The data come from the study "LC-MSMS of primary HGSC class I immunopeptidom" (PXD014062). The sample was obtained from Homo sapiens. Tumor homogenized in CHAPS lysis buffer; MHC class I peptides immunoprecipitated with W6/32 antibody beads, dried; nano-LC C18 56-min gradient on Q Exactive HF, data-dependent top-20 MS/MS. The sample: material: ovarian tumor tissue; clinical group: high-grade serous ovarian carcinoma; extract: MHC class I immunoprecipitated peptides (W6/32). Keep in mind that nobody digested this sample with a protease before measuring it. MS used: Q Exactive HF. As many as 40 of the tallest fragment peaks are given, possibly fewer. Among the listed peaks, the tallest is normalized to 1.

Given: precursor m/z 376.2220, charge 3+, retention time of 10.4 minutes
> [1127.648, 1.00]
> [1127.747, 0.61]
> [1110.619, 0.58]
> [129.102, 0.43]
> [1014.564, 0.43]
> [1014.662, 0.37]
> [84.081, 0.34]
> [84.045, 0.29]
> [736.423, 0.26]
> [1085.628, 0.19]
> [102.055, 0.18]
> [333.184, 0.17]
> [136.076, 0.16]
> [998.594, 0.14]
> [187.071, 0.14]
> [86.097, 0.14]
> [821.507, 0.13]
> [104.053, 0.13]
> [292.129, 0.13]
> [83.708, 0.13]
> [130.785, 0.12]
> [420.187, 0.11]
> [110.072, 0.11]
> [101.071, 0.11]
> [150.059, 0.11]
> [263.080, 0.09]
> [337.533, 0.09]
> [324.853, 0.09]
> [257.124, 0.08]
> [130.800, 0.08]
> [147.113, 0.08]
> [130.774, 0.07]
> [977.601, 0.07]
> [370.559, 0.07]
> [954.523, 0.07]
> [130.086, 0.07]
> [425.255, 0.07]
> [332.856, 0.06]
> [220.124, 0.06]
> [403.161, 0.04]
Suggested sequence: HRAKKDIKM - 0.90
Monoisotopic mass: 1125.6441 Da | Precursor mass error: +0.1 ppm | Explained intensity: 16% | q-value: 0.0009 | From protein: Replication factor C subunit 1 (RFC1, P35251) | Protein positions: 838-846 | Species: Homo sapiens | Precursor neutral mass: 1125.644 Da | Stretches of unproven order: H1-D6
Assigned peaks: imm(K-NH3) = 84.081, imm(L/I) = 86.097, imm(M) = 104.053, imm(H) = 110.072, y_1 = 150.059, b_7(2+) = 425.255, b_6 = 736.423, b_8 = 977.601